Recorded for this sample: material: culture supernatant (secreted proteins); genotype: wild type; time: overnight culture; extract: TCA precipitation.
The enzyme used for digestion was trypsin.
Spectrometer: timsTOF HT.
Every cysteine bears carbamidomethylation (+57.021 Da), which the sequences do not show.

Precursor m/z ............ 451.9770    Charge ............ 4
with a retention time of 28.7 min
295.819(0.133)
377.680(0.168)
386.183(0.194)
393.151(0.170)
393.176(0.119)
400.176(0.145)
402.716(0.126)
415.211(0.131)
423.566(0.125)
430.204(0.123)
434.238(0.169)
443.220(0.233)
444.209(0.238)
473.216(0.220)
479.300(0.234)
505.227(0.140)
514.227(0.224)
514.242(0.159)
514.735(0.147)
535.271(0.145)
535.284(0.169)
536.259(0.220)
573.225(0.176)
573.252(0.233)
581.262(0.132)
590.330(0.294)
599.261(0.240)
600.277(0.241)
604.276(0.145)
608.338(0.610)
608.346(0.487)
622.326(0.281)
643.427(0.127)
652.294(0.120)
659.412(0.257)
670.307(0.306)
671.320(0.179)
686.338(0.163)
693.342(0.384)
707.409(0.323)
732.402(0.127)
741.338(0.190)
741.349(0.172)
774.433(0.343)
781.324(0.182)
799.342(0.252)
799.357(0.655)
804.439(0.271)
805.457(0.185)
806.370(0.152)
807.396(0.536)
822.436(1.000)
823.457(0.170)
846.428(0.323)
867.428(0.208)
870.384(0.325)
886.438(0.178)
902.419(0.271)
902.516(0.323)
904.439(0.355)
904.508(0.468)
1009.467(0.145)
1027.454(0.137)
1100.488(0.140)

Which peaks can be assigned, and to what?
y4 = 479.300 | y5 = 608.338 | y6 = 707.409 | y7 = 822.436 | y15^2+ = 867.428 | b6 = 670.307 | b7 = 741.338 | b8 = 870.384 | y5-18 = 590.330 | y7-18 = 804.439 | y7-18^2+ = 402.716 | b6-18 = 652.294 | int(KEDA) = 444.209

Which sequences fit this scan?
APEKEDAEIDVEGFKK (99%)

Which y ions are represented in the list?
y4, y5, y6, y7 and y15.

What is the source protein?
Hemin-degrading factor (D1631_12760, A0A3M7TGN5), residues 174 to 189; it is shared, with other genes numbering 1.

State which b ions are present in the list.
b6, b7 and b8.